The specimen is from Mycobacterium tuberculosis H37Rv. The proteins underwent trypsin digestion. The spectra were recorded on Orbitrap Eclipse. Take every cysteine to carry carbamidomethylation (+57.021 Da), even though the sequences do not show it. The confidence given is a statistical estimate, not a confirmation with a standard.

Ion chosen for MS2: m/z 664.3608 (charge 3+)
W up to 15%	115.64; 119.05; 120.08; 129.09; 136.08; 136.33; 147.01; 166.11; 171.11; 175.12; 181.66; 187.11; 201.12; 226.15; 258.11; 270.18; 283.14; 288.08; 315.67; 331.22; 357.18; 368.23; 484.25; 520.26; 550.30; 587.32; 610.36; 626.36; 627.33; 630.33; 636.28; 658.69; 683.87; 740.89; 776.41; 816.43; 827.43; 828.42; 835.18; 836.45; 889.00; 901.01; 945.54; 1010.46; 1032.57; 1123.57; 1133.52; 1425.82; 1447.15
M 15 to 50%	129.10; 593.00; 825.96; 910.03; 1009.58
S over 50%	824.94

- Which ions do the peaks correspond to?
  175.12 y1 | 331.22 y2 | 166.11 y2^2 | 630.33 y5 | 315.67 y5^2 | 627.33 y11^2 | 683.87 y12^2 | 740.89 y13^2 | 776.41 y14^2 | 824.94 y15^2 | 889.00 y16^2 | 593.00 y16^3 | 1010.46 y9-NH3 | 816.43 y15-NH3^2 | 187.11 a2 | 658.69 parent-NH3^3 | 226.15 KP internal | 283.14 PAN internal

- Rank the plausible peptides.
  DVKPANILIANPDSPDRR
Estimated probability: 99%
Further peaks fit a co-eluting peptide: IGVAADIGAAPAPKPAPKPVPEPAPTPK (4+, m/z 665.13): 171.11 b2 | 270.18 b3 | 610.36 y6 | 836.45 y8 | 1032.57 y10